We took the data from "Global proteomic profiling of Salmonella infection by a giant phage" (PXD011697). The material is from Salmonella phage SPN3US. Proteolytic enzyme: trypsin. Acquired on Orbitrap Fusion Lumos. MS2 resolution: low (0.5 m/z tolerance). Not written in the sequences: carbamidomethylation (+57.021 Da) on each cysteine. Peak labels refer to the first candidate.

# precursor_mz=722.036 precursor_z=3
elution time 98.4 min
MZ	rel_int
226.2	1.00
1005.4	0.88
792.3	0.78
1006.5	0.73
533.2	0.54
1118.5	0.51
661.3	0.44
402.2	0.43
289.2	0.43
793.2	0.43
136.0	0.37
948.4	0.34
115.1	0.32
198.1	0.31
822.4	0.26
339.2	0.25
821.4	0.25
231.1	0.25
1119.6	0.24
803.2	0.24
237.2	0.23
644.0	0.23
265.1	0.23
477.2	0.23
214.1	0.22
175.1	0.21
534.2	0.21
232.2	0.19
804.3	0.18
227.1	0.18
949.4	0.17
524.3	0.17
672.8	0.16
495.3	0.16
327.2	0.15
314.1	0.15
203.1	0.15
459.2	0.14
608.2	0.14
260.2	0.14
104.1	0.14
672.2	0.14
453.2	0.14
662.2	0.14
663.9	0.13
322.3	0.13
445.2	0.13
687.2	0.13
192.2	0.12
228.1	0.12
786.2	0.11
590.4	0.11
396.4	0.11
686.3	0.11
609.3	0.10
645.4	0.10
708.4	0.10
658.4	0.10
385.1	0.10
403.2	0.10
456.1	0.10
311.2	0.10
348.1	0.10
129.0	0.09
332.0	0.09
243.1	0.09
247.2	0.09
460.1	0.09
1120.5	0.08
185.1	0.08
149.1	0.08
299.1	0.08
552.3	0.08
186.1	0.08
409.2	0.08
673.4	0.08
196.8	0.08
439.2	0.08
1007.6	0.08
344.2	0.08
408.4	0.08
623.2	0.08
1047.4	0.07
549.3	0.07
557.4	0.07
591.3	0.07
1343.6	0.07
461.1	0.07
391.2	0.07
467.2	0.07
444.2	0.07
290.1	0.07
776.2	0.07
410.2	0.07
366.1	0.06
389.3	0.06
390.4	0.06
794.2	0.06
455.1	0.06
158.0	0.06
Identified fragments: 175.1 (y1), 289.2 (y3), 402.2 (y4), 533.2 (y5), 661.3 (y6), 792.3 (y7), 948.4 (y9), 1005.4 (y10), 1118.5 (y11), 1343.6 (y13), 672.8 (y13(2+)), 265.1 (b2), 366.1 (b3), 495.3 (b4), 608.2 (b5), 821.4 (b7), 158.0 (y1-NH3), 348.1 (b3-H2O), 477.2 (b4-H2O), 803.2 (b7-H2O), 467.2 (a4), 104.1 (M immonium), 136.0 (Y immonium), 403.2 (y4 M+1), 534.2 (y5 M+1), 662.2 (y6 M+1), 793.2 (y7 M+1), 949.4 (y9 M+1), 1119.6 (y11 M+1)
Peptide: YTTEINVPQIGGVMQMLGGR [0.99]
Mods: none | Elemental formula: C93H154N26O29S2 | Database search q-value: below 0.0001